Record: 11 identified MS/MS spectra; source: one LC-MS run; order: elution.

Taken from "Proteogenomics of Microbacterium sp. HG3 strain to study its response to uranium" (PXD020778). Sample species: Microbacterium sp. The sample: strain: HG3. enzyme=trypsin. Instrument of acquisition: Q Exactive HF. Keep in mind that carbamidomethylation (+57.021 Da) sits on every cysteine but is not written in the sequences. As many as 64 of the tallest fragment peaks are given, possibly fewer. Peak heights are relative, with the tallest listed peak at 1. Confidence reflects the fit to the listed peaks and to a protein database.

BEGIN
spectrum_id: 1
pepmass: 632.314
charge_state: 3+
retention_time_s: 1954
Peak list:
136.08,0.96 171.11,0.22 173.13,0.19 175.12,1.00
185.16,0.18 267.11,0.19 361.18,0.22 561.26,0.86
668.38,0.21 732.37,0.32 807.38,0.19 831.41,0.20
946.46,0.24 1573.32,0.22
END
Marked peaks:
* 175.12 = y1
* 361.18 = y3
* 561.26 = y5
* 946.46 = y9
* 171.11 = b2
* 267.11 = internal-HE
Potential peptides: {"VALHEADAAADAAKAEADR": 0.90}
PTMs: none

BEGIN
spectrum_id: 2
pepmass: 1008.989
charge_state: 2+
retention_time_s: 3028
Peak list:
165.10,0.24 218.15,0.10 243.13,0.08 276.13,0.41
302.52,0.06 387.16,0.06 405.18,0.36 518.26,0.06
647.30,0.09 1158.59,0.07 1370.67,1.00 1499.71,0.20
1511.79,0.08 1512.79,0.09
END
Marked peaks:
* 218.15 = y2
* 1158.59 = y10
* 1370.67 = y12
* 1499.71 = y13
* 276.13 = b2
* 405.18 = b3
* 518.26 = b4
* 647.30 = b5
* 387.16 = b3-H2O
* 243.13 = internal-EL
Potential peptides: {"FQELEPDENPRAELMAK": 0.90}
PTMs: none

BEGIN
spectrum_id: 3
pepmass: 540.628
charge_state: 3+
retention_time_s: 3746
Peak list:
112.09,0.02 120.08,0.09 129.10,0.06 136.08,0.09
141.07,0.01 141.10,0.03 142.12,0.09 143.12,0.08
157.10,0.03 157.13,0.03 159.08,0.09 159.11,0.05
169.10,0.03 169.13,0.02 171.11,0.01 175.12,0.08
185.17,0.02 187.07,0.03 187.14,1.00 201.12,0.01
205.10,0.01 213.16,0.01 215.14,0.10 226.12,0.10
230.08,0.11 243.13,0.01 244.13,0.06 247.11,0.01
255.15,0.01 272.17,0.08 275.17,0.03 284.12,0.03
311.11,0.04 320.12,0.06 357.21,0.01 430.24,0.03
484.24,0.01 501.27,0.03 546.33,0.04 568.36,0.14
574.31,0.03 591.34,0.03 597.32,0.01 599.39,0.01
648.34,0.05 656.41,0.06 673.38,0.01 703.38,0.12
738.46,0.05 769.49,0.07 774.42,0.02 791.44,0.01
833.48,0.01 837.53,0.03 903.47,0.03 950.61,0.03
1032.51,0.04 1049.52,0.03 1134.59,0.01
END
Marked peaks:
* 175.12 = y1
* 272.17 = y2
* 591.34 = y4
* 791.44 = y6
* 1049.52 = y8
* 703.38 = y12++
* 215.14 = b2
* 255.15 = y2-NH3
* 574.31 = y4-NH3
* 673.38 = y5-NH3
* 774.42 = y6-NH3
* 903.47 = y7-NH3
* 1032.51 = y8-NH3
* 187.14 = a2
* 143.12 = internal-IG-CO
* 171.11 = internal-IG
* 185.17 = internal-VL-CO
* 201.12 = internal-TV
* 213.16 = internal-VL
* 226.12 = internal-GSV-H2O
* 243.13 = internal-LE
* 244.13 = internal-GSV
* 357.21 = internal-IGSV
* 112.09 = immonium R-NH3
* 136.08 = immonium Y
Potential peptides: {"TIGSVLEETVYRPR": 0.90}
PTMs: none

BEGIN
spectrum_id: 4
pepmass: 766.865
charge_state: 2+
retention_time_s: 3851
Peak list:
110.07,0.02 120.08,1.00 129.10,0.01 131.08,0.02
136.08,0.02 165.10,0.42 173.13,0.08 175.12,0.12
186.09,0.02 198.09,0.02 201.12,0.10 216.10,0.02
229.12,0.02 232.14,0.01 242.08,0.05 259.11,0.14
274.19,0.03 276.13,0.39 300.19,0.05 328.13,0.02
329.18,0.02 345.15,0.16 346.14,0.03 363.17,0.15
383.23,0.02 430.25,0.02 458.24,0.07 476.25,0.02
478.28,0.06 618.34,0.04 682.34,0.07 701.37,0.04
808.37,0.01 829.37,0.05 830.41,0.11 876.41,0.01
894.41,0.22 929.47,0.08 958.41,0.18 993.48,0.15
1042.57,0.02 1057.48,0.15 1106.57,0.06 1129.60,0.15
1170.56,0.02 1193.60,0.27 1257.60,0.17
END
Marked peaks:
* 175.12 = y1
* 274.19 = y2
* 478.28 = y4
* 682.34 = y6
* 829.37 = y7
* 958.41 = y8
* 1057.48 = y9
* 1170.56 = y10
* 1257.60 = y11
* 276.13 = b2
* 363.17 = b3
* 476.25 = b4
* 618.34 = y6-CH4SO
* 894.41 = y8-CH4SO
* 993.48 = y9-CH4SO
* 1106.57 = y10-CH4SO
* 1193.60 = y11-CH4SO
* 259.11 = b2-NH3
* 345.15 = b3-H2O
* 346.14 = b3-NH3
* 458.24 = b4-H2O
* 173.13 = internal-SL-CO
* 198.09 = internal-QS-H2O
* 201.12 = internal-SL
* 216.10 = internal-QS
* 229.12 = internal-VE
* 300.19 = internal-SLV
* 329.18 = internal-QSL
* 120.08 = immonium F
Potential peptides: {"FQSLVEM(ox)GM(ox)GFVR": 0.99}
PTMs: oxidation on M7 and oxidation on M9

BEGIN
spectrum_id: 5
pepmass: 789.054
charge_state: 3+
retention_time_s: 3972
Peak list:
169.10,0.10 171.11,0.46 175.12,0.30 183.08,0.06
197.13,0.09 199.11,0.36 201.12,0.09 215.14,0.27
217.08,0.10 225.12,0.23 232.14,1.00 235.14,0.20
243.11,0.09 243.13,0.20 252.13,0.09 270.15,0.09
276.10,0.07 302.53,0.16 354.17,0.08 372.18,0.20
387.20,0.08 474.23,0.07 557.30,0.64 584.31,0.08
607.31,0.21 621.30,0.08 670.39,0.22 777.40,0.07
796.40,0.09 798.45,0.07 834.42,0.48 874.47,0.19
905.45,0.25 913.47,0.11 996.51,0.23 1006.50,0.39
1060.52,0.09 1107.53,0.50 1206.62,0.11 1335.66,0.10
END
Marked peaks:
* 175.12 = y1
* 232.14 = y2
* 557.30 = y5
* 670.39 = y6
* 798.45 = y7
* 913.47 = y8
* 1060.52 = y9
* 1335.66 = y11
* 199.11 = b2
* 270.15 = b3
* 996.51 = y9-CH4SO
* 252.13 = b3-H2O
* 171.11 = a2
* 169.10 = internal-PA
* 276.10 = internal-AGM(ox)
Potential peptides: {"TPAGM(ox)VLATGDFKM(ox)DQLPLDGR": 0.90}
PTMs: oxidation on M5 and oxidation on M14

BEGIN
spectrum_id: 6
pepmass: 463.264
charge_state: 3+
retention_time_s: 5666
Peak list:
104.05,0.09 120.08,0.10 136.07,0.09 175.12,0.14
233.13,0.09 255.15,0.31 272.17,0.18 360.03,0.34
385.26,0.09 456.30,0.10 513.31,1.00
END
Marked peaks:
* 175.12 = y1
* 272.17 = y2
* 385.26 = y3
* 456.30 = y4
* 513.31 = y5
* 255.15 = y2-NH3
* 104.05 = immonium M
* 136.07 = immonium Y
Potential peptides: {"MPYSIGLLGAIPR": 0.90}
PTMs: none

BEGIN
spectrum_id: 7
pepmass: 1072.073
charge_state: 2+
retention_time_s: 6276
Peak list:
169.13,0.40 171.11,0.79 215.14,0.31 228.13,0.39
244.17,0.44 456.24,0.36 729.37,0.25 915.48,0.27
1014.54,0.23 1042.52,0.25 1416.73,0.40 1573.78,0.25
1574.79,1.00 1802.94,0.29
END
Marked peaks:
* 244.17 = y2
* 729.37 = y7
* 915.48 = y9
* 1014.54 = y10
* 1573.78 = y16
* 171.11 = b2
* 228.13 = b3
* 456.24 = b5
* 1574.79 = y16 iso1
Potential peptides: {"AVGIDLGTTNSVVSVLEGGEPK isolated at M+1": 0.90}
PTMs: none

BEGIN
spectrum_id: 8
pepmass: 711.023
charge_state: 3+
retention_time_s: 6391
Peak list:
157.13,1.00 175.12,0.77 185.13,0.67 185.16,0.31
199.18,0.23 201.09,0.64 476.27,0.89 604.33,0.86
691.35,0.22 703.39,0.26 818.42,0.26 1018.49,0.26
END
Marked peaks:
* 175.12 = y1
* 476.27 = y4
* 604.33 = y5
* 703.39 = y6
* 818.42 = y7
* 1018.49 = y9
* 185.13 = b2
* 157.13 = a2
* 201.09 = internal-AE
Potential peptides: {"ALAELQNMLEAEDVQGLMR": 0.90}
PTMs: none

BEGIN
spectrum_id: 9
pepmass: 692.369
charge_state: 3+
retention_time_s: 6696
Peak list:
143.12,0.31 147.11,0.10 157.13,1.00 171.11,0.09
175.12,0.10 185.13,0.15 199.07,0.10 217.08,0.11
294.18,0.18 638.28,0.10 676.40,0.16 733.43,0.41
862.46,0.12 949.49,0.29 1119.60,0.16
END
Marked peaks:
* 147.11 = y1
* 294.18 = y2
* 676.40 = y6
* 733.43 = y7
* 862.46 = y8
* 949.49 = y9
* 1119.60 = y11
* 185.13 = b2
* 157.13 = a2
* 143.12 = internal-GL-CO
* 171.11 = internal-GL
* 199.07 = internal-SE-H2O
* 217.08 = internal-SE
Potential peptides: {"AIDDDLTLVGLSEGPTLAFK": 0.90}
PTMs: none

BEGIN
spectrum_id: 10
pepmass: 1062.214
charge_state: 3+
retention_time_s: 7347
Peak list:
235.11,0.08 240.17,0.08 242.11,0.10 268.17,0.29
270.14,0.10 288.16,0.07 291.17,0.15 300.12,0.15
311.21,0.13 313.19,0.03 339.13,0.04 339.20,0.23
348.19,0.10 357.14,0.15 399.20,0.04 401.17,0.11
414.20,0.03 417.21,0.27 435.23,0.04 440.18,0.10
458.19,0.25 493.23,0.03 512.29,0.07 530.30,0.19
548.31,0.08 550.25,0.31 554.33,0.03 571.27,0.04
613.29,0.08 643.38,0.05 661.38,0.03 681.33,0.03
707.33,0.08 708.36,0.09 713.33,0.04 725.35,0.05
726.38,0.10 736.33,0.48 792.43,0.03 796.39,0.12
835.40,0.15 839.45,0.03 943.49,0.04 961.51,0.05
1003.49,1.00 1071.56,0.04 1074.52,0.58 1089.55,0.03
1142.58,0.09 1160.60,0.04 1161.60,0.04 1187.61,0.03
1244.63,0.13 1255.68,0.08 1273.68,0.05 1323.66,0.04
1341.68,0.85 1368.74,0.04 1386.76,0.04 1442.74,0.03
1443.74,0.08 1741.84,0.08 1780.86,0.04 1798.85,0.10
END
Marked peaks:
* 291.17 = y3
* 493.23 = y5
* 550.25 = y6
* 736.33 = y7
* 835.40 = y8
* 1003.49 = y10
* 1074.52 = y11
* 1187.61 = y12
* 1244.63 = y13
* 1341.68 = y14
* 1442.74 = y15
* 1741.84 = y18
* 1798.85 = y19
* 288.16 = b3
* 435.23 = b4
* 548.31 = b5
* 961.51 = b10
* 1089.55 = b12
* 1160.60 = b13
* 1273.68 = b14
* 1386.76 = b15
* 1323.66 = y14-H2O
* 1780.86 = y19-H2O
* 270.14 = b3-H2O
* 417.21 = b4-H2O
* 530.30 = b5-H2O
* 643.38 = b6-H2O
* 943.49 = b10-H2O
* 1071.56 = b12-H2O
* 1142.58 = b13-H2O
* 1255.68 = b14-H2O
* 235.11 = internal-SF
* 242.11 = internal-GPS
* 268.17 = internal-IGP
* 300.12 = internal-PSD
* 313.19 = internal-GAAL
* 339.20 = internal-PGIA
* 348.19 = internal-ISF
* 401.17 = internal-PSDT
* 1161.60 = b13 iso1
Potential peptides: {"SISFLLGDGAGAALIGPSDTPGIAPAVWGSDGSK": 0.99}
PTMs: none

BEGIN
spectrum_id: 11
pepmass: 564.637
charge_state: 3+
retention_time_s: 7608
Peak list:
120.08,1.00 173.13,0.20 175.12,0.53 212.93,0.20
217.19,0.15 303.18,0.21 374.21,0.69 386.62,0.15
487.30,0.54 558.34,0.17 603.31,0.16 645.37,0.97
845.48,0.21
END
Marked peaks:
* 175.12 = y1
* 303.18 = y3
* 374.21 = y4
* 487.30 = y5
* 558.34 = y6
* 645.37 = y7
* 845.48 = y9
* 120.08 = immonium F
Potential peptides: {"ESLFGALESLSAIAGAR": 0.90}
PTMs: none